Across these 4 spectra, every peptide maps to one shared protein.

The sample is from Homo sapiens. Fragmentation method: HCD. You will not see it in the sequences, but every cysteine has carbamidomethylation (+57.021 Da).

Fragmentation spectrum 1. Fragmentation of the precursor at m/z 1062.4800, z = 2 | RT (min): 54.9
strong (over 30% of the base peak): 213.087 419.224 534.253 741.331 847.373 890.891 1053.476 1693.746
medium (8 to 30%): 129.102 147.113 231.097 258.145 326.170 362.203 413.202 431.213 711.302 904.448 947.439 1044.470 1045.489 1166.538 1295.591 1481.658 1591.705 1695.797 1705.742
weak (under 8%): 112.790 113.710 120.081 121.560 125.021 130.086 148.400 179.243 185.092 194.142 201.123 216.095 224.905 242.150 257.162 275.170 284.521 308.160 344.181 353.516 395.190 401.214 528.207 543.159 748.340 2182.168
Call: ETLSPDWEFDRVDDGSQK
Estimated confidence: confident, 99%
Not ruled out: n/a
What each peak is:
m/z 120.081: F immonium
m/z 129.102: y1-H2O
m/z 130.086: y1-NH3
m/z 147.113: y1
m/z 185.092: int. SP
m/z 201.123: int. LS
m/z 213.087: b2-H2O
m/z 231.097: b2
m/z 257.162: y2-H2O
m/z 258.145: y2-NH3
m/z 275.170: y2
m/z 326.170: b3-H2O
m/z 344.181: b3
m/z 362.203: y3
m/z 401.214: y4-H2O
m/z 413.202: b4-H2O
m/z 419.224: y4
m/z 431.213: b4
m/z 528.207: int. PDWE
m/z 534.253: y5
m/z 741.331: y12++
m/z 748.340: y7
m/z 847.373: y14++
m/z 890.891: y15++
m/z 904.448: y8
m/z 947.439: y16++
m/z 1053.476: p-H2O++
m/z 1166.538: y10
m/z 1295.591: y11
m/z 1481.658: y12
m/z 1693.746: y14
m/z 1705.742: b14

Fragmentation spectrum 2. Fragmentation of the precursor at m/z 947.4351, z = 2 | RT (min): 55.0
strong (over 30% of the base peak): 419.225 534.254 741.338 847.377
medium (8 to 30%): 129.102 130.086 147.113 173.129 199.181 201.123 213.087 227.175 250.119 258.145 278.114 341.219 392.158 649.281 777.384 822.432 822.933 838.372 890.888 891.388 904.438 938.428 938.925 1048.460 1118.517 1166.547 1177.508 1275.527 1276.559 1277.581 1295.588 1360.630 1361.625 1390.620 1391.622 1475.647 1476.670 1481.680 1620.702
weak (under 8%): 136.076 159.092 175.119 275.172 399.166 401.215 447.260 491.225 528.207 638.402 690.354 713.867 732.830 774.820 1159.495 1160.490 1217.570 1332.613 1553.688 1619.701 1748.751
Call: LSPDWEFDRVDDGSQK
Estimated confidence: confident, 99%
Not ruled out: n/a
What each peak is:
m/z 129.102: y1-H2O
m/z 130.086: y1-NH3
m/z 147.113: y1
m/z 159.092: W immonium
m/z 173.129: a2
m/z 201.123: b2
m/z 213.087: int. PD
m/z 258.145: y2-NH3
m/z 275.172: y2
m/z 399.166: int. PDW
m/z 401.215: y4-H2O
m/z 419.225: y4
m/z 528.207: int. PDWE
m/z 534.254: y5
m/z 649.281: y6
m/z 732.830: y12-NH3++
m/z 741.338: y12++
m/z 838.372: y14-H2O++
m/z 847.377: y14++
m/z 890.888: y15++
m/z 891.388: y15++ iso1
m/z 938.428: p-H2O++
m/z 938.925: p-NH3++
m/z 1166.547: y10
m/z 1277.581: y11-H2O
m/z 1295.588: y11
m/z 1360.630: b11
m/z 1361.625: b11 iso1
m/z 1475.647: b12
m/z 1481.680: y12
m/z 1619.701: b14

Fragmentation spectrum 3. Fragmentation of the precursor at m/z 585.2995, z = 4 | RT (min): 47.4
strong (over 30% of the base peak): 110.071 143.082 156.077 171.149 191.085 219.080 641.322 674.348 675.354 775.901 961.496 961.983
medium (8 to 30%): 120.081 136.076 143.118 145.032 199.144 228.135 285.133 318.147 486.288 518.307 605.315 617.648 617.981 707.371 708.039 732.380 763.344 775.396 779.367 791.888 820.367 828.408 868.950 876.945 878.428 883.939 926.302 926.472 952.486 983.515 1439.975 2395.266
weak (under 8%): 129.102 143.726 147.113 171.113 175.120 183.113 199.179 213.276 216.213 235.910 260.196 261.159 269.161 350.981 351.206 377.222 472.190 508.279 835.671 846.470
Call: SMVVADSVSHITQHLQHQALH
Estimated confidence: confident, 99%
Not ruled out: n/a
What each peak is:
m/z 110.071: H immonium
m/z 143.118: int. VA-CO
m/z 156.077: y1
m/z 171.113: int. VA
m/z 171.149: int. VV-CO
m/z 191.085: a2
m/z 199.144: int. VV
m/z 219.080: b2
m/z 269.161: y2
m/z 318.147: b3
m/z 605.315: y5
m/z 617.648: y16+++
m/z 617.981: y16+++ iso1
m/z 641.322: y17+++
m/z 674.348: y18+++
m/z 707.371: y19+++
m/z 775.396: y13++
m/z 952.486: y17-H2O++
m/z 961.496: y17++
m/z 983.515: y8

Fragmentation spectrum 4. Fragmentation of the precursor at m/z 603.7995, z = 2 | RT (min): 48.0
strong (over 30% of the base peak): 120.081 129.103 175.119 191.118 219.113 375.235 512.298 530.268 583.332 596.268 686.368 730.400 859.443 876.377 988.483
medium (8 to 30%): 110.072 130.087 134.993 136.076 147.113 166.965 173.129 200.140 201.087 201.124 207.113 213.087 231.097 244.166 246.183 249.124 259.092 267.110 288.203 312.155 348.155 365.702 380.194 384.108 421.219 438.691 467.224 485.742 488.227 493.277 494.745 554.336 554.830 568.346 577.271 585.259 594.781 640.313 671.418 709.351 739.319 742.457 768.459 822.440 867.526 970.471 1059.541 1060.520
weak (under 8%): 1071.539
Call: FAEEFAHSIR
Estimated confidence: confident, 99%
Not ruled out: n/a
What each peak is:
m/z 110.072: H immonium
m/z 120.081: F immonium
m/z 173.129: int. SI-CO
m/z 175.119: y1
m/z 191.118: a2
m/z 201.087: int. AE
m/z 201.124: int. SI
m/z 219.113: b2
m/z 231.097: int. EE-CO
m/z 259.092: int. EE
m/z 288.203: y2
m/z 348.155: b3
m/z 365.702: y6++
m/z 375.235: y3
m/z 421.219: y7-H2O++
m/z 485.742: y8-H2O++
m/z 494.745: y8++
m/z 512.298: y4
m/z 530.268: y9++
m/z 583.332: y5
m/z 730.400: y6
m/z 859.443: y7
m/z 970.471: y8-H2O
m/z 988.483: y8

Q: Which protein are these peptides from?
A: WASH complex subunit 4 (WASHC4, Q2M389).

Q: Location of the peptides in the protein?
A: ETLSPDWEFDRVDDGSQK (4-21), LSPDWEFDRVDDGSQK (6-21), FAEEFAHSIR (284-293), SMVVADSVSHITQHLQHQALH (494-514).

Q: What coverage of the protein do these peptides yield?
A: Residue count: 49 covered of 1173 total (4%).